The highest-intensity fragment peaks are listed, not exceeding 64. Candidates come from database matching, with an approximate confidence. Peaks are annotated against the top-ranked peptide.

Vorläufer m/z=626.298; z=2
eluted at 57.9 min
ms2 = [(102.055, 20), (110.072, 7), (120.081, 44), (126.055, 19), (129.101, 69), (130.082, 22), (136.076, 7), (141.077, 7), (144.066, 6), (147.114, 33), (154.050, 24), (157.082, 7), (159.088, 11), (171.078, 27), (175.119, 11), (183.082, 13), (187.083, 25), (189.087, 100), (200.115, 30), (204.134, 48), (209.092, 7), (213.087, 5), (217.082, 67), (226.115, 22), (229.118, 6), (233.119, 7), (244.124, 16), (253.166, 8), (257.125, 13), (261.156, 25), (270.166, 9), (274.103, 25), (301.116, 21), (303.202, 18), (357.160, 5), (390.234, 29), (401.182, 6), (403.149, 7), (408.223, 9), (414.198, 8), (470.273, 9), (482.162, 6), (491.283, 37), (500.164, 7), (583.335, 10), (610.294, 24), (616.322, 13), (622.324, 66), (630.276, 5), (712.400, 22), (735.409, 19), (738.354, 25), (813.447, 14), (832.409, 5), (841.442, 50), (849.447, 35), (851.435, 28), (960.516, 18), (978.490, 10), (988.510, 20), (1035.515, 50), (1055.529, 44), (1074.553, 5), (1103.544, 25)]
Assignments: 102.06 -> E immonium, 129.10 -> y1-H2O+, 147.11 -> y1+, 189.09 -> a2+, 204.13 -> y2+, 217.08 -> b2+, 274.10 -> b3+, 301.12 -> GEN internal, 303.20 -> y3+, 390.23 -> y4+, 403.15 -> b4+, 414.20 -> GENI internal, 491.28 -> y5+, 500.16 -> b5-NH3+, 622.32 -> y6+, 630.28 -> b6+, 735.41 -> y7+, 849.45 -> y8+, 978.49 -> y9+, 1035.52 -> y10+
Ranking:
1) SEGENIMTSVGK: near certain, 99%
Modifications: none | Chemical formula: C50H86N14O21S | Monoisotopic mass: 1250.5813 Da | Protein match: Coatomer subunit delta (ARCN1, Q5ZL57) | Protein positions: 244-255 | Order taken from the database: S1-E2
Further peaks fit a co-eluting peptide: LRAELEEFNK (2+, m/z 624.83): 261.16 -> y2+, 408.22 -> y3+, 470.27 -> b4+, 712.40 -> b6+, 841.44 -> b7+, 988.51 -> b8+

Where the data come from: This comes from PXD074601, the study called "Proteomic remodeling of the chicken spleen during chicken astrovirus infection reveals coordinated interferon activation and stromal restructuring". The biological material was derived from Gallus gallus. Experimental condition: strain: specific-pathogen-free White Leghorn; material: spleen; time: 4 days post-infection. Proteins were proteolysed with trypsin. Data acquired on Q Exactive.